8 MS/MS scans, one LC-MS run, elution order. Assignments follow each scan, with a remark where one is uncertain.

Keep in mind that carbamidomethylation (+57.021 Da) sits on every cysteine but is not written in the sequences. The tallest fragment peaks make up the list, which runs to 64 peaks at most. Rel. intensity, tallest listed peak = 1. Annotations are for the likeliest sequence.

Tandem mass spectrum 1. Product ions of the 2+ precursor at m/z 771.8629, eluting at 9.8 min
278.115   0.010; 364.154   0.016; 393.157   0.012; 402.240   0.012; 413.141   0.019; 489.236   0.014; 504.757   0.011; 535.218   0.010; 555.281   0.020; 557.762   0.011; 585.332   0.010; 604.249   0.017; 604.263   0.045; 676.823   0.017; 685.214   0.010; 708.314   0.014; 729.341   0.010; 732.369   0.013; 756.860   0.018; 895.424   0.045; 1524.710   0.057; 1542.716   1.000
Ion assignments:
y_4: 489.236
y_5 +D: 604.263
y_6 +K: 732.369
y_7 +Y: 895.424
y_8²⁺ +L: 504.757
y_9²⁺ +T: 555.281
b_5: 535.218
parent: 1542.716
Interpretation: SSQMTLYKDEQGR - 0.90
Theoretical neutral mass: 1541.7144 Da

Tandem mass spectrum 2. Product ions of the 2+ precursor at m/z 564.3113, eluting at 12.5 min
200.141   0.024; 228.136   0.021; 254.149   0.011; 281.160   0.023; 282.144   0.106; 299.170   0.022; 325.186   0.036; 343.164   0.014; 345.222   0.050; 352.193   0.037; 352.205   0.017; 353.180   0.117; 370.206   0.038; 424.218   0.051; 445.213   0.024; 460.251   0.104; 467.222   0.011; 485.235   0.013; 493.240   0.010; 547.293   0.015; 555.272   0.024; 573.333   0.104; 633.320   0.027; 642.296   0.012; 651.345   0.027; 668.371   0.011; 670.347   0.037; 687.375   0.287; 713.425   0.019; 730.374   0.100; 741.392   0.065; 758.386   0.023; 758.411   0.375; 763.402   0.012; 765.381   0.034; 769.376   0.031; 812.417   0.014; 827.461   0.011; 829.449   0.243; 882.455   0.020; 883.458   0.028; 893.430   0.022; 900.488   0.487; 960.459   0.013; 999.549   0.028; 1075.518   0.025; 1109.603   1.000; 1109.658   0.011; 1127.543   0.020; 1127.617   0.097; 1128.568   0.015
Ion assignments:
y_3 +VAR: 345.222
y_4 +D: 460.251
y_5 +L: 573.333
y_6 +N: 687.375
y_7 +A: 758.411
y_8 +A: 829.449
y_9 +A: 900.488
y_10 +V: 999.549
b_2 +QV: 228.136
b_3 +A: 299.170
b_4 +A: 370.206
b_7 +ANL: 668.371
b_9 +DV: 882.455
y_6-NH3: 670.347
y_7-NH3: 741.392
y_8-NH3: 812.417
y_9-NH3: 883.458
b_3-H2O: 281.160
b_3-NH3: 282.144
b_4-H2O: 352.193
b_4-NH3: 353.180
b_5-NH3: 424.218
b_7-NH3: 651.345
b_8-H2O: 765.381
a_2: 200.141
parent: 1127.617
Interpretation: QVAAANLDVAR - 0.99
Theoretical neutral mass: 1126.6095 Da

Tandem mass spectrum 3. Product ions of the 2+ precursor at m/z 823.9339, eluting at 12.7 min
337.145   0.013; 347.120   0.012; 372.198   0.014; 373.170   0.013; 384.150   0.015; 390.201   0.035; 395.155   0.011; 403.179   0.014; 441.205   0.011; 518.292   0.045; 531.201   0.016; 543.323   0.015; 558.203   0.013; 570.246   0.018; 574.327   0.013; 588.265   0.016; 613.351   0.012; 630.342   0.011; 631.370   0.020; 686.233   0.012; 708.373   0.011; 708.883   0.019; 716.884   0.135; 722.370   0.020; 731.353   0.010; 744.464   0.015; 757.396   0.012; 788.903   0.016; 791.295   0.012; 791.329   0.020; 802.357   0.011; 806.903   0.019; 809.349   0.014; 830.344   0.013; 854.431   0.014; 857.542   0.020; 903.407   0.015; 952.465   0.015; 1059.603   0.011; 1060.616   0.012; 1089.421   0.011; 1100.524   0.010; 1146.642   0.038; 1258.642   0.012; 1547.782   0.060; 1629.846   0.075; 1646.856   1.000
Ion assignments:
y_4: 518.292
y_5 +L: 631.370
y_6 +L: 744.464
y_7 +I: 857.542
y_9 +SD: 1059.603
y_10 +S: 1146.642
y_13²⁺ +ASQ: 716.884
y_14 +D: 1547.782
b_4: 373.170
b_6 +QS: 588.265
b_9 +SDI: 903.407
y_13-NH3²⁺: 708.373
b_6-H2O: 570.246
parent: 1646.856
int SSDI: 403.179
y_9 iso1: 1060.616
Interpretation: VDASQSSDILLENKK - 0.99
Theoretical neutral mass: 1645.8523 Da

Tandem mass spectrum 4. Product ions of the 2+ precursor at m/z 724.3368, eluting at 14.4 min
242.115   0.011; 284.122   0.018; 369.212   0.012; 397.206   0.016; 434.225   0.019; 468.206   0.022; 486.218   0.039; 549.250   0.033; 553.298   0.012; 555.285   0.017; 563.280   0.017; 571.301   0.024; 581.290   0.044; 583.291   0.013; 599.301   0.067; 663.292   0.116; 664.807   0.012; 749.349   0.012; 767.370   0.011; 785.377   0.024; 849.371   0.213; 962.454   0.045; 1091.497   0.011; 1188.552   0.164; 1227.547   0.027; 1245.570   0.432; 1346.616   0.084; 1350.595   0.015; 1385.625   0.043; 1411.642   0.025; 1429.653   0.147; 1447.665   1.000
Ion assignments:
y_4: 434.225
y_5 +D: 549.250
y_6 +N: 663.292
y_7 +W: 849.371
y_8 +I: 962.454
y_9 +E: 1091.497
y_10 +P: 1188.552
y_11 +G: 1245.570
y_12 +T: 1346.616
b_5: 486.218
b_6 +I: 599.301
b_7 +W: 785.377
y_12-H2O²⁺: 664.807
b_3-H2O: 242.115
b_5-H2O: 468.206
b_6-H2O: 581.290
b_7-H2O: 767.370
parent: 1447.665
int GPE: 284.122
int GPEI: 397.206
Interpretation: TTGPEIWNDTEGK - 0.99
Theoretical neutral mass: 1446.6627 Da

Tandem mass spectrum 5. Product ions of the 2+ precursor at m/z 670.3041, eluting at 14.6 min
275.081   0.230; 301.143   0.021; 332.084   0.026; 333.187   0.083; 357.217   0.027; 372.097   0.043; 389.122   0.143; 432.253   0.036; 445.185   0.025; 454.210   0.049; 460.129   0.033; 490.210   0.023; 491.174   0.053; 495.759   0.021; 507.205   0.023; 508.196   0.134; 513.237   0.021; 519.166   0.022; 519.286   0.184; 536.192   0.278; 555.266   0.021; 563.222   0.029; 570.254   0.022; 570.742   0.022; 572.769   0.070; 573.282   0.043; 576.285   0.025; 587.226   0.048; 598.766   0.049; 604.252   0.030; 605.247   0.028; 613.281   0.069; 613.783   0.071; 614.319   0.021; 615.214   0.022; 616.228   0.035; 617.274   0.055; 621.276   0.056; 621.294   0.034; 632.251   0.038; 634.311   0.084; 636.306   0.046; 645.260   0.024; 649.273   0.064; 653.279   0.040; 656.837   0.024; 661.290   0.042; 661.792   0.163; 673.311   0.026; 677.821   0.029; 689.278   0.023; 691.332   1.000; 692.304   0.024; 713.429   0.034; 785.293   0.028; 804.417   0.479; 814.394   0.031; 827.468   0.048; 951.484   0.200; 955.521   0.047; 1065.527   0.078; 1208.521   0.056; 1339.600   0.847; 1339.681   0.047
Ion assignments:
y_3 +TGR: 333.187
y_4 +V: 432.253
y_5 +S: 519.286
y_6 +D: 634.311
y_7 +G: 691.332
y_8 +L: 804.417
y_9 +F: 951.484
y_10 +N: 1065.527
y_11²⁺ +C: 613.281
b_2 +NC: 275.081
b_3 +N: 389.122
b_4 +F: 536.192
b_5 +L: 649.273
y_11-NH3: 1208.521
b_3-NH3: 372.097
b_4-NH3: 519.166
b_5-NH3: 632.251
a_4: 508.196
a_5: 621.276
parent-NH3²⁺: 661.792
parent: 1339.600
y_11²⁺ iso1: 613.783
Interpretation: NCNFLGDSVTGR - 0.99
Theoretical neutral mass: 1338.5986 Da

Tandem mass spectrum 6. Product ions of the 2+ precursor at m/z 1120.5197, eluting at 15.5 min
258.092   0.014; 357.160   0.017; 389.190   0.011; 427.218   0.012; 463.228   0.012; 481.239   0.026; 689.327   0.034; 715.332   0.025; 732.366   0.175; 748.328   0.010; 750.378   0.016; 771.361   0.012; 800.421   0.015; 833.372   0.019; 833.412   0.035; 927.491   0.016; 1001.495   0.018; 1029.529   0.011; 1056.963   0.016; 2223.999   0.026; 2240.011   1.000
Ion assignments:
y_4: 463.228
y_6 +PE: 689.327
y_7-NH3: 771.361
parent: 2240.011
Interpretation: NHPCVIAWSSGNEVPEQGMK - 0.60

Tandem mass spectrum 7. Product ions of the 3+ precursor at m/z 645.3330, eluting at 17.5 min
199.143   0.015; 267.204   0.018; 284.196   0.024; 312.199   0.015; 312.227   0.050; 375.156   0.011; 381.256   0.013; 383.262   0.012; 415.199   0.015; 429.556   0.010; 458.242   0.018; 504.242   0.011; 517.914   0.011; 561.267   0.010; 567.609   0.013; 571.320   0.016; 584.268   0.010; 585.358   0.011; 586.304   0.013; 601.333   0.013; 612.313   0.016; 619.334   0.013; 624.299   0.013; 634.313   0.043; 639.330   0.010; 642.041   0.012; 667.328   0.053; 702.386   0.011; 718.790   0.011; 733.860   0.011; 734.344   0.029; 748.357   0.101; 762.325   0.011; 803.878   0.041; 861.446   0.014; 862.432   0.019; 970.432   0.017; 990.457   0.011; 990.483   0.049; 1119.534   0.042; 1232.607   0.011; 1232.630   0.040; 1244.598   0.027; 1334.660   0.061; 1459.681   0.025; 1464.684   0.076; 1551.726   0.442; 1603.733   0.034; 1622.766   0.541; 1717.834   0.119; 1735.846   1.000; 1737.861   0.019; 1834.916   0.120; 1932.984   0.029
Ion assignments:
y_5: 634.313
y_6 +N: 748.357
y_7 +I: 861.446
y_8 +E: 990.483
y_9 +E: 1119.534
y_10 +I: 1232.607
y_11²⁺ +T: 667.328
y_12 +M: 1464.684
y_13 +S: 1551.726
y_14 +A: 1622.766
y_15 +I: 1735.846
y_16 +V: 1834.916
y_16³⁺: 612.313
b_2 +VV: 199.143
b_3 +I: 312.227
b_4 +A: 383.262
b_6 +SM: 601.333
b_7 +T: 702.386
y_15-H2O: 1717.834
parent-H2O³⁺: 639.330
int VIA: 284.196
Interpretation: VVIASMTIEEINSDREK - 0.99
Theoretical neutral mass: 1932.9826 Da

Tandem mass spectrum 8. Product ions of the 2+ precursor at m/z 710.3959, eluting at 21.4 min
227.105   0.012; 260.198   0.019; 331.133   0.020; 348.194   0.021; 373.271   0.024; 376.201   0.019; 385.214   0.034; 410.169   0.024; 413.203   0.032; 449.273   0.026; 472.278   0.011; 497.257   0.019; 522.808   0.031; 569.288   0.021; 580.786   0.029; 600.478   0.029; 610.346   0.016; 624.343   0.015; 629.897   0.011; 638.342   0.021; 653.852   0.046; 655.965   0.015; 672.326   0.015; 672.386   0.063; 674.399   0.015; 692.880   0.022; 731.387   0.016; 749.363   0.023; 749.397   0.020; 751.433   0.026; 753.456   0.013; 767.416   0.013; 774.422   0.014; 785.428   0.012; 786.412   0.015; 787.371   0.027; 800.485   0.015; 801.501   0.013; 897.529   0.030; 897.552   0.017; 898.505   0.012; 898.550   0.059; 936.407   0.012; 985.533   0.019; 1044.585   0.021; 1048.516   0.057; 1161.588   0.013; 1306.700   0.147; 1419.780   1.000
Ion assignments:
y_2 +IK: 260.198
y_6: 672.386
y_7 +K: 800.485
y_8 +P: 897.529
y_8²⁺: 449.273
y_9²⁺ +F: 522.808
y_11 +FD: 1306.700
y_11²⁺: 653.852
a_3: 348.194
parent: 1419.780
Interpretation: IFDFPKPSDLIK - 0.99
Theoretical neutral mass: 1418.7810 Da

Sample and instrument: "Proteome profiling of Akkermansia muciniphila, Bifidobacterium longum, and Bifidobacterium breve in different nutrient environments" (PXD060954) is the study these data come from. The sample under study is from Akkermansia muciniphila ATCC BAA-835. Sample conditions: strain: ATCC BAA-835; treatment: monoculture; medium: BHI base medium; material: cell pellet; time: 24 h. Enzyme: trypsin. The instrument in this experiment was timsTOF Pro.